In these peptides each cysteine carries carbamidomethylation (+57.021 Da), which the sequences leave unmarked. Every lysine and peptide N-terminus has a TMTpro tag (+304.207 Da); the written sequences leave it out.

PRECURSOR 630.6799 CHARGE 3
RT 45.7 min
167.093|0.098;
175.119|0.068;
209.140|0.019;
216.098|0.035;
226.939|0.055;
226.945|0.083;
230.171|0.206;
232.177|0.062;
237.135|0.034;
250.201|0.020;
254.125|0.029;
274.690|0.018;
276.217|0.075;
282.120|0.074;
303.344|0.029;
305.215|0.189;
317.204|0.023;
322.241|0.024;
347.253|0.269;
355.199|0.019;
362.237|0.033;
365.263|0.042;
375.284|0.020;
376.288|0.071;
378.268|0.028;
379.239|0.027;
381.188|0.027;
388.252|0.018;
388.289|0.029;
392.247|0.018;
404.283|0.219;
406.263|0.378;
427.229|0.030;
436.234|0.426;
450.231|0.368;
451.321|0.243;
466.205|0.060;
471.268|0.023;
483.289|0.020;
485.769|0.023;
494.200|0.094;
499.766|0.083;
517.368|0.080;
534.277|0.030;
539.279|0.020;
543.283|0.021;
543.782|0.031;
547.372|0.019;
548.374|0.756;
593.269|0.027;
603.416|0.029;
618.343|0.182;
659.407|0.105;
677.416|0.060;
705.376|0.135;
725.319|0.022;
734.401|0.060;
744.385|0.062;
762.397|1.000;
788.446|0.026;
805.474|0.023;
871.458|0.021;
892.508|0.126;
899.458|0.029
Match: TPDSGHVSQEPK
Confidence in the match: very high
Modified residues: only the fixed ones
Molecular formula: C69[13C]14H134N18[15N]4O27
Precursor error: +2.1 ppm
Backbone bonds with an ion: 10 of 11
Protein: Rap1 GTPase-activating protein (Rap1gap, A0A8I5ZN32)
Residues: 612-623
Order not fixed by the main ion series: P2-D3
Assignments: 209.140 is int HV-28; 216.098 is int SQ; 237.135 is int HV; 274.690 is y2^2; 282.120 is int SGH; 305.215 is intact tag; 378.268 is a1; 381.188 is int SGHV; 406.263 is b1; 450.231 is b6^2; 451.321 is y1; 494.200 is int PDSGH; 499.766 is b7^2; 534.277 is b8-18^2; 543.283 is b8^2; 548.374 is y2; 593.269 is int PDSGHV; 618.343 is b3; 659.407 is y3-18; 677.416 is y3; 705.376 is b4; 734.401 is a5; 744.385 is b5-18; 762.397 is b5; 788.446 is y4-17; 805.474 is y4; 871.458 is a6; 892.508 is y5; 899.458 is b6

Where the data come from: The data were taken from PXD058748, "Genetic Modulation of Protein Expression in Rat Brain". Organism(s): Rattus norvegicus. The sample: material: whole brain. The digest was prepared with trypsin. The fragmentation method was HCD, and the measurements were made on Orbitrap Fusion.